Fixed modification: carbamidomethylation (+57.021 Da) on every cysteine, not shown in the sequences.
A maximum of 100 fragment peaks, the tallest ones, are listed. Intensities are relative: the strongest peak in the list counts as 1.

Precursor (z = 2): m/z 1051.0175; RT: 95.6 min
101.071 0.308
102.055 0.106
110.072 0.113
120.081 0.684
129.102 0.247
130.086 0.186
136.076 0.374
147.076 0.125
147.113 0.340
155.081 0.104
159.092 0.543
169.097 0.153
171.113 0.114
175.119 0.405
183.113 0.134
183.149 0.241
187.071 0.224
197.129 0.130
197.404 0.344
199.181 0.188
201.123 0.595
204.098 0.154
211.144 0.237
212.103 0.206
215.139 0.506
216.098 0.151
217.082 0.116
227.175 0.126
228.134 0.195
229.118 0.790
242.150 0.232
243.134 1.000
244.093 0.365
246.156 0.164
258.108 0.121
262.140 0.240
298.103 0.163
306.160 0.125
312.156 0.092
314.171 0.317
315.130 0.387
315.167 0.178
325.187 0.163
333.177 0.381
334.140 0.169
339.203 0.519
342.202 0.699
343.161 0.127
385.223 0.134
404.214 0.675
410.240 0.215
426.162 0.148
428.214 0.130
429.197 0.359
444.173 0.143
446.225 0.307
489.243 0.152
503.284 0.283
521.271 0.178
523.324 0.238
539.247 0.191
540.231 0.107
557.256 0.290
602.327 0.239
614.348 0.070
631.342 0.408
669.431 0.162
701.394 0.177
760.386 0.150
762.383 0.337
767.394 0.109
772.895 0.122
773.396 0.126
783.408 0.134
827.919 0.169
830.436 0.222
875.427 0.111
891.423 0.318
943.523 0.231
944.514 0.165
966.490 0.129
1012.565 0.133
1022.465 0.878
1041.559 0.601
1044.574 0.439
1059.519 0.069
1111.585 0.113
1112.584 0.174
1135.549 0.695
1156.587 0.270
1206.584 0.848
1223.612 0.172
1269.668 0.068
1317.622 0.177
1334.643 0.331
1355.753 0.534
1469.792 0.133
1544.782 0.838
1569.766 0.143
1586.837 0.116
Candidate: LEADQPLQAIMEMGAVAADK (confidence 0.99)
Modifications: none | Elemental formula: C89H149N23O31S2 | Theoretical neutral mass: 2100.0231 Da | Intensity explained: 49% | Backbone bonds with an ion: 16 of 19 | Protein's organism: Homo sapiens | Residues whose order the peaks leave open: L1-E2, P6-L7, G14-A15
Peak annotations: Imm-Q (101.071), Imm-E (102.055), y1-H2O+ (129.102), y1-NH3+ (130.086), y1+ (147.113), a2+ (215.139), int(GAV) (228.134), int(AVA) (242.150), b2+ (243.134), int(AAD) (258.108), y2+ (262.140), b3+ (314.171), int(ADQ) (315.130), y3-H2O+ (315.167), y3+ (333.177), int(QPL) (339.203), y4+ (404.214), int(PLQA) (410.240), b4+ (429.197), int(EADQ) (444.173), y5+ (503.284), int(PLQAI) (523.324), b5-H2O+ (539.247), b5-NH3+ (540.231), b5+ (557.256), y7+ (631.342), y8+ (762.383), b7+ (767.394), y15++ (772.895), y15++ 13C (773.396), y16-H2O++ (827.919), y9+ (891.423), b9+ (966.490), y10+ (1022.465), y11+ (1135.549), y12+ (1206.584), y13-NH3+ (1317.622), y13+ (1334.643), y15+ (1544.782)

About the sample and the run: Species sampled: Homo sapiens. Conditions of this sample: material: saliva; clinical group: healthy; fraction: 5. Fragmentation method: HCD.